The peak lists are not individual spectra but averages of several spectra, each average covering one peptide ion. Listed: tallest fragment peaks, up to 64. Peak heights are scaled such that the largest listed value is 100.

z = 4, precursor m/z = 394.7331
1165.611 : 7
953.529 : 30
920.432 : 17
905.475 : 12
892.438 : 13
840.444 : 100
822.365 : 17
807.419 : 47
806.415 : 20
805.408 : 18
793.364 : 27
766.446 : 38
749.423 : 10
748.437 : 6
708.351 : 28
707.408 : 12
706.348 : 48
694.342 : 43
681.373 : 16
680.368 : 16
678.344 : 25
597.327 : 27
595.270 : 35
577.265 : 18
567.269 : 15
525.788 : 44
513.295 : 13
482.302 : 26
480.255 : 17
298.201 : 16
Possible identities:
1. LLALDPLDKDHVVK	99%
PTMs: none
Bonds covered: 6 of 13
Assigned peaks:
y(4)	482.302
y(5)	597.327
y(7)	840.444
y(8)	953.529
y(9)(2+)	525.788
y(10)	1165.611
y(6)-H2O	707.408
internal KDHV	480.255
internal PLDKDH	706.348

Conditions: Taxonomy: Zea mays. Fragmentation was done with CID.